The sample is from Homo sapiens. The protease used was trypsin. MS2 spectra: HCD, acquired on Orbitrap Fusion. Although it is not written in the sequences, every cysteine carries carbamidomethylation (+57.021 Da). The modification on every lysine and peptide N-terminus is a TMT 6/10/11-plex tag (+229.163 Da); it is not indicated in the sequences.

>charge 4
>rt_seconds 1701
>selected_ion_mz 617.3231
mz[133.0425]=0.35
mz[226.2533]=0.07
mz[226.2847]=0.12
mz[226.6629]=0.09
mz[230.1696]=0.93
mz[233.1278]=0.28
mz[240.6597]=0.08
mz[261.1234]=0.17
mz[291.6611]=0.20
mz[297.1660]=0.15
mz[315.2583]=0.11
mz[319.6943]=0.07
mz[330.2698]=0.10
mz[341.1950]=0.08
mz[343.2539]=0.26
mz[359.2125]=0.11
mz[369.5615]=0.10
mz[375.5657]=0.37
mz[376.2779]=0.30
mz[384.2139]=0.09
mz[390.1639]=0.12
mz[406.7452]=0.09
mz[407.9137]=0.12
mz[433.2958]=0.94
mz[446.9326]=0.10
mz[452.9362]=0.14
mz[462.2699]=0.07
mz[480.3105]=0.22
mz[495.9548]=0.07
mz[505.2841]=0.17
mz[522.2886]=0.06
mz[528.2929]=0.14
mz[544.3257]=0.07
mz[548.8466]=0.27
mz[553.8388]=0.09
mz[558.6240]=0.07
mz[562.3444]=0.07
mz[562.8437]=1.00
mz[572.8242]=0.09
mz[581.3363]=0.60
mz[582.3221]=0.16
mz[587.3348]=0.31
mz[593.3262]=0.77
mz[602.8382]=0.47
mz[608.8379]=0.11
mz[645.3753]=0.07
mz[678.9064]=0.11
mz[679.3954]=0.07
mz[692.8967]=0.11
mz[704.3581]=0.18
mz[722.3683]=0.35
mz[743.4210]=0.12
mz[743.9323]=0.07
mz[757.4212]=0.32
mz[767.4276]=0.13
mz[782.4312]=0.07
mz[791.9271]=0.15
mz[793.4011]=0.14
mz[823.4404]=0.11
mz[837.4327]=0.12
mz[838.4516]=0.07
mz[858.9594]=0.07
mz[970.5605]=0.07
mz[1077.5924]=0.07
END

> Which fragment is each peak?
y(1) +K at 376.28; y(2) +G at 433.30; y(3) +C at 593.33; y(3)(2+) at 297.17; y(4) +E at 722.37; y(5) +A at 793.40; b(1) +I at 343.25; b(2) +H at 480.31; b(2)(2+) at 240.66; b(4)(2+) +TG at 319.69; b(5) +E at 767.43; b(5)(2+) at 384.21; b(6)(2+) +K at 562.84; b(6)(3+) at 375.57; b(7)(3+) +P at 407.91; b(8)(2+) +Y at 692.90; b(8)(3+) at 462.27; b(9)(2+) +E at 757.42; b(9)(3+) at 505.28; b(10)(2+) +C at 837.43; b(10)(3+) at 558.62; y(4)-H2O at 704.36; b(6)-H2O(2+) at 553.84; a(1) at 315.26; PY-CO internal at 233.13; PY internal at 261.12; PYE internal at 390.16; GEK internal at 544.33; TGEK internal at 645.38; immonium C(cam) at 133.04; tag ion at 230.17

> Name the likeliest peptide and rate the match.
IHTGEKPYECAECGK [99%]

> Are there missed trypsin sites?
Zero missed sites.

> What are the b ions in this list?
b1, b2, b4, b5, b6, b7, b8, b9 and b10.

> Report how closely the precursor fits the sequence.
The error is -0.8 ppm, given a calculated m/z of 617.3236.

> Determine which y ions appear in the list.
y1, y2, y3, y4 and y5.